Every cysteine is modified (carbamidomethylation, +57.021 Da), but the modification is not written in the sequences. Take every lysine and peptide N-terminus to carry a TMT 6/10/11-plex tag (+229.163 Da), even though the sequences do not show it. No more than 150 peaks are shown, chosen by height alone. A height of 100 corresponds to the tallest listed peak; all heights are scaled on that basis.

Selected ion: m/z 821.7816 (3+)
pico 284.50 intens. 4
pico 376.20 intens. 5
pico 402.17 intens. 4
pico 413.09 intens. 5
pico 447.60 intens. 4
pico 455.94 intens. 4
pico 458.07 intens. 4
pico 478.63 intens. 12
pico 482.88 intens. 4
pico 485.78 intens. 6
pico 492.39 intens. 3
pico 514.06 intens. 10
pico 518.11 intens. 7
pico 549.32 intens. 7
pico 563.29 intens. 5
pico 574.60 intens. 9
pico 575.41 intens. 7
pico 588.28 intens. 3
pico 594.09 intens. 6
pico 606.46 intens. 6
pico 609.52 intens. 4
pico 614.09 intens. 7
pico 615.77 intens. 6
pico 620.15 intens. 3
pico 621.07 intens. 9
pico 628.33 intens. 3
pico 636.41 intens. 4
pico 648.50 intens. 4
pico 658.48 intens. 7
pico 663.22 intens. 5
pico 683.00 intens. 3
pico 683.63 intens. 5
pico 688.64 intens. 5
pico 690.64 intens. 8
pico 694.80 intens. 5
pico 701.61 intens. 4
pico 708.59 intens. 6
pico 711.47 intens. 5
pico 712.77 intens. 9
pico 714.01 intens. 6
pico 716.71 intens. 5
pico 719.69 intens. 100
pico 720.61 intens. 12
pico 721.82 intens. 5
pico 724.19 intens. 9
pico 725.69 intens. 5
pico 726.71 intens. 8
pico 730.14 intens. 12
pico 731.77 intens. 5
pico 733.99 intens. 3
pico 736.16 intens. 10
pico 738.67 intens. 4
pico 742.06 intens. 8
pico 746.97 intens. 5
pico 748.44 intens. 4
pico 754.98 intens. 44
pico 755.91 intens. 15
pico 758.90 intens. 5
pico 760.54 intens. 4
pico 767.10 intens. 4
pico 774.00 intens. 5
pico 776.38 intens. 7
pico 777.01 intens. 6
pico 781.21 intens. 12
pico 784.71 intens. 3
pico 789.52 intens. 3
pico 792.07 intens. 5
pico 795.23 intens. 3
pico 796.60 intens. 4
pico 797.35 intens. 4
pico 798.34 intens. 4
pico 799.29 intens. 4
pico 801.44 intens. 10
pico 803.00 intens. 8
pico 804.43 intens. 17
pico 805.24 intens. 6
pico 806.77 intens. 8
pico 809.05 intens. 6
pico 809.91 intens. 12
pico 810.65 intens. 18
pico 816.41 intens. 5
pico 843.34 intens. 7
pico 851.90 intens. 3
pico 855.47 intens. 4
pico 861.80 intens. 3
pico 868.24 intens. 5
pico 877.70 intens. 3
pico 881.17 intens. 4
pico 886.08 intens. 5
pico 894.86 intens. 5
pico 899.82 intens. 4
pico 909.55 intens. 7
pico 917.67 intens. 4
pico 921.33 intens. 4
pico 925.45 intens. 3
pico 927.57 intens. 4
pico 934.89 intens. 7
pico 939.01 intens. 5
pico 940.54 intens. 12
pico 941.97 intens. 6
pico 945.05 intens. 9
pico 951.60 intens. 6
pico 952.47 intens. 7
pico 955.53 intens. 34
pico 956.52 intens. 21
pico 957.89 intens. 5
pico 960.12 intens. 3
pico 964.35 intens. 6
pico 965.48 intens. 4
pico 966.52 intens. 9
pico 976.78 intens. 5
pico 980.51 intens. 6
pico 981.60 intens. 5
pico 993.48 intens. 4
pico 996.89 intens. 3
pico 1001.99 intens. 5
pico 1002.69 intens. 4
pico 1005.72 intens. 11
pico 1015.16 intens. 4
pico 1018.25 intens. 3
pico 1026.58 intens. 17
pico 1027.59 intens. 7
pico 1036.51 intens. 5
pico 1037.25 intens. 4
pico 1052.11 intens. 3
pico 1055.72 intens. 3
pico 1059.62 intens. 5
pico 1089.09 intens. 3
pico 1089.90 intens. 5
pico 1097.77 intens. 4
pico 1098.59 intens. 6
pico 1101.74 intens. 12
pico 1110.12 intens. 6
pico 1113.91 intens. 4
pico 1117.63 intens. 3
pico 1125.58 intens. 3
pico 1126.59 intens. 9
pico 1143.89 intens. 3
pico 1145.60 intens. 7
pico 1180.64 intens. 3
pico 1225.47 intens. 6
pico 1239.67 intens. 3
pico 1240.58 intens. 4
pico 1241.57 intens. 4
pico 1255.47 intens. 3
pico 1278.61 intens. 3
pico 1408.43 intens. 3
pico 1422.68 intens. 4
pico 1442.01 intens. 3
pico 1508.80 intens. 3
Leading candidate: YFGLALACIQAAPGLLAEAER
Certainty: probable
Other candidates: none
Chemical formula: C109[13C]4H180N27[15N]O31S
Precursor error: +1.4 ppm
Intensity explained: 27%
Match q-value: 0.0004
Species: Paratrimastix pyriformis
Assignments: 478.63 is y9^2+, 514.06 is y10^2+, 719.69 is b11^2+, 754.98 is b12^2+, 781.21 is b5, 801.44 is y7, 945.05 is b16^2+, 955.53 is y9, 956.52 is y9 isotope, 1026.58 is y10, 1027.59 is y10 isotope, 1125.58 is b8, 1508.80 is b12

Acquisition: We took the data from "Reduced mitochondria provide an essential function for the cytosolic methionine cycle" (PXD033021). The sample comes from Paratrimastix pyriformis. Experimental condition: material: cells; tmt channels: differential centrifugation subcellular fractions (LOPIT). Digest: trypsin. Measured on Orbitrap Fusion (CID). Fragment tolerance: 0.5 m/z.